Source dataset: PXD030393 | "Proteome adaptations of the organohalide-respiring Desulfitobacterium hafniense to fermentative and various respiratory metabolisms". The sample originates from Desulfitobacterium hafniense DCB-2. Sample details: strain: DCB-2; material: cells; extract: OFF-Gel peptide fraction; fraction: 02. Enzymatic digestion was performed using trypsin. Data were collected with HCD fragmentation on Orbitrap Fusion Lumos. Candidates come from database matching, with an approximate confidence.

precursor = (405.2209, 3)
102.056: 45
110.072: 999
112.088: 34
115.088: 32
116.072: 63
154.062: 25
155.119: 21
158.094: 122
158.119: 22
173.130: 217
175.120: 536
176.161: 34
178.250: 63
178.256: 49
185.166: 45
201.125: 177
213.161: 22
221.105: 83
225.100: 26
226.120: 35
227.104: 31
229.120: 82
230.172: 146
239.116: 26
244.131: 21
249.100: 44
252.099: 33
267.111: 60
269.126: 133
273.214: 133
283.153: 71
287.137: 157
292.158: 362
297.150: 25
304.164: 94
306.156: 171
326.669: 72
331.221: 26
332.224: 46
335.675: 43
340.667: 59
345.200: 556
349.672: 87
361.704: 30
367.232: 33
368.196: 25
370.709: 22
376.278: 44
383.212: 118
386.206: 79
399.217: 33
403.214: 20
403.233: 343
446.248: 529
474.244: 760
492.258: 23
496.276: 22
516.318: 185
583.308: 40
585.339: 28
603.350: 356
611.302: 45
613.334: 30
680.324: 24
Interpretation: [+229.1629]-DQ[+0.9840]HSIVER (almost certain)
Mass error: +8.8 ppm
Intensity explained: 78%
Bonds covered: 7 of 7
Precursor neutral mass: 1212.641 Da
Residues the ladder does not order: none
Labelled peaks: immonium E at 102.06 | immonium H at 110.07 | immonium R-17 at 112.09 | y1-17 at 158.09 | SI-28 internal at 173.13 | y1 at 175.12 | IV-28 internal at 185.17 | SI internal at 201.13 | IV internal at 213.16 | HS internal at 225.10 | VE internal at 229.12 | whole tag at 230.17 | Q[+0.9840]H-28 internal at 239.12 | Q[+0.9840]H internal at 267.11 | y2-17 at 287.14 | b3-18^2+ at 297.15 | y2 at 304.16 | b3^2+ at 306.16 | b4-18^2+ at 340.67 | b1 at 345.20 | b4^2+ at 349.67 | y6-18^2+ at 361.70 | y6^2+ at 370.71 | y3-17 at 386.21 | parent-18^3+ at 399.22 | y3 at 403.23 | a2 at 446.25 | b2 at 474.24 | y4 at 516.32 | a3 at 583.31 | y5-18 at 585.34 | y5 at 603.35 | b3 at 611.30 | b4-18 at 680.32